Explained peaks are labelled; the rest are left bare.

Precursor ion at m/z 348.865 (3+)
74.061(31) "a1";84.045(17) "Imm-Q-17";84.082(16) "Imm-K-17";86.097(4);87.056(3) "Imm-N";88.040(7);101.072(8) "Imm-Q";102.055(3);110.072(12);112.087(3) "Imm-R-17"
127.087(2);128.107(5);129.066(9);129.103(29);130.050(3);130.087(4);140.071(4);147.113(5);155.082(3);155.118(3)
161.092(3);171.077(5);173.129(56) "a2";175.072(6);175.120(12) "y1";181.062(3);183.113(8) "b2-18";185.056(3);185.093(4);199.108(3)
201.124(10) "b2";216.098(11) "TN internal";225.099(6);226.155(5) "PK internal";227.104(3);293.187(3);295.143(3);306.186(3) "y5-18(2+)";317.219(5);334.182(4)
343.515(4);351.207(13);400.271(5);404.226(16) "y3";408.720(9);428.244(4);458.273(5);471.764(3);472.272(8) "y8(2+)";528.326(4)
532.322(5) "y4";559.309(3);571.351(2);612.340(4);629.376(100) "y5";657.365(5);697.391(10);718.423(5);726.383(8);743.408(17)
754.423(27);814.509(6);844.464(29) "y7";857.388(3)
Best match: TVTNPKTQR
Estimated confidence: high, 99%
Calculated mass: 1043.5724 Da; Cleavages seen: 6 of 8; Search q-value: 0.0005; Taxon: Homo sapiens; Neutral mass: 1043.573 Da

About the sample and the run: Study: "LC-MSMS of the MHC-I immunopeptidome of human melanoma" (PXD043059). This sample is of Homo sapiens origin. The sample: extract: MHC class I immunoprecipitated peptides. Digestion protocol: none (no protease). Instrument = orbitrap.